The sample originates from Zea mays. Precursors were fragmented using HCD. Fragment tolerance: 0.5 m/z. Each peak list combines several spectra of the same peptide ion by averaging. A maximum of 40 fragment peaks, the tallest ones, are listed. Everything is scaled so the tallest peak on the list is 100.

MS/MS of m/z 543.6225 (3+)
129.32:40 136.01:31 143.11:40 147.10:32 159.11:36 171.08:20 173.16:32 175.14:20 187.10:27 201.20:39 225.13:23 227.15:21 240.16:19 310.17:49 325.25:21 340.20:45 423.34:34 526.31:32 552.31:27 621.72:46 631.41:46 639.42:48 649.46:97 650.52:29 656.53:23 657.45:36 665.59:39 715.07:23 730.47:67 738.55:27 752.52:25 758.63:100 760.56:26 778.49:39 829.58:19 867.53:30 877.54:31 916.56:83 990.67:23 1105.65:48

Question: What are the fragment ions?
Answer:
136.01: Imm-Y
147.10: y1
173.16: a2
201.20: b2
310.17: y2
325.25: y5(2+)
423.34: y3
552.31: y4
621.72: y10(2+)
639.42: b6
649.46: y5
650.52: y5 13C
656.53: y11-H2O(2+)
665.59: y11(2+)
715.07: y12(2+)
752.52: b7
758.63: y13(2+)
778.49: y6
877.54: y7
990.67: y8
1105.65: y9

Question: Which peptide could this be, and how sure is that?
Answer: ISVSHDLVEPELYK, confident, 99%

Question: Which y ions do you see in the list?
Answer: y1, y2, y3, y4, y5, y6, y7, y8, y9, y10, y11, y12 and y13.

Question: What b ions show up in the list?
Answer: b2, b6 and b7.

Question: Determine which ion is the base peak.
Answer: Peak m/z 758.63 -> y13(2+): the last 13 residues (SVSHDLVEPELYK), charge 2+.